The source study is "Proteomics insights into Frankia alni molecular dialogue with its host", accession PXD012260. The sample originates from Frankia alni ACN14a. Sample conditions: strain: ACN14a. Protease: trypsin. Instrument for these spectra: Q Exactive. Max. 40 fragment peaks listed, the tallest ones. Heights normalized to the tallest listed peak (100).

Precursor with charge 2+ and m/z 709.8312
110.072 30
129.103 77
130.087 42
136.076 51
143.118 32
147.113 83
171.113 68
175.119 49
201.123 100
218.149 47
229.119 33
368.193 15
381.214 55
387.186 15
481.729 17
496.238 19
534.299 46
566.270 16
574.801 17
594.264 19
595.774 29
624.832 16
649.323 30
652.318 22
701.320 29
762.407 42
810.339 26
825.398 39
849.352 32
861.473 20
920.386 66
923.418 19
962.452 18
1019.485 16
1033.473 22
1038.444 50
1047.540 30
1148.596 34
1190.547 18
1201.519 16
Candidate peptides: {"DLGNGHSEIDYAK": 0.99}
Modifications: none
Chemical formula: C60H91N17O23
Calculated mass: 1417.6474 Da
Bonds covered: 10 of 12
Species: Frankia alni
Observed mass: 1417.648 Da
Assignments:
- 110.072: H immonium
- 129.103: y1-H2O
- 130.087: y1-NH3
- 136.076: Y immonium
- 143.118: internal-LG-CO
- 147.113: y1
- 171.113: internal-LG
- 201.123: a2
- 218.149: y2
- 229.119: b2
- 381.214: y3
- 481.729: y8 2+
- 496.238: y4
- 566.270: a6
- 594.264: b6
- 595.774: y11 2+
- 652.318: y12 2+
- 701.320: precursor-NH3 2+
- 810.339: b8
- 825.398: y7
- 923.418: b9
- 962.452: y8
- 1019.485: y9
- 1038.444: b10
- 1190.547: y11
- 1201.519: b11